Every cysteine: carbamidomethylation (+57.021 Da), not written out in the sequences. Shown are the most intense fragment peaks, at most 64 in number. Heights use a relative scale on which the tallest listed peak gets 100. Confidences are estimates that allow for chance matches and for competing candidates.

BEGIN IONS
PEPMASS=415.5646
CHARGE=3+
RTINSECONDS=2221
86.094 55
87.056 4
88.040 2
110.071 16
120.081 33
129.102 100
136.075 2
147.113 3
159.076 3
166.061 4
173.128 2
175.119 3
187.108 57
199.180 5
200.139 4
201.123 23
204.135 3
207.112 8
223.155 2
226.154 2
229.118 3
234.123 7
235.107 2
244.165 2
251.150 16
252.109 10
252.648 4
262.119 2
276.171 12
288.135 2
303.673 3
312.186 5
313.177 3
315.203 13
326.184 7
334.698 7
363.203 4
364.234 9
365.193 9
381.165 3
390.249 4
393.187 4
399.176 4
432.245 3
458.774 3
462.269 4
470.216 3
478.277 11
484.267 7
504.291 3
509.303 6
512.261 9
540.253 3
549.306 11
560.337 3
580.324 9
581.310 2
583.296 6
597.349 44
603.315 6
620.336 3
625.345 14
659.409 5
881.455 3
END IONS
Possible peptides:
1) ILHNFASFKPA, 95%
Bonds covered: 7 of 10 | From protein: Coatomer subunit gamma (SMACR_05435, A0A8S8ZPL8) | Location: 327-337 | Protein's organism: Sordaria macrospora
Peak assignments: 86.094 immonium L/I, 87.056 immonium N, 110.071 immonium H, 120.081 immonium F, 187.108 y2, 199.180 a2, 313.177 b5(2+), 315.203 y3, 363.203 SFK internal, 364.234 b3, 365.193 LHN internal, 399.176 HNF internal, 462.269 y4, 470.216 HNFA internal, 478.277 b4, 512.261 LHNF internal, 549.306 y5, 597.349 a5, 603.315 y6-NH3, 620.336 y6, 625.345 b5, 881.455 y8

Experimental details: Derived from Sordaria macrospora. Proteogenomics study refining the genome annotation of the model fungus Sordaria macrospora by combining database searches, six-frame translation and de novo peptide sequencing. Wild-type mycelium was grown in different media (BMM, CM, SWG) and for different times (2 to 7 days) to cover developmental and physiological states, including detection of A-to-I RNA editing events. The sample: strain: R19027 (wild type); genotype: wild type; genome: PRJNA391581; material: mycelium; time: 7 days; medium: BMM liquid medium; method: trypsin digestion, pH 8. The proteins had been digested by trypsin.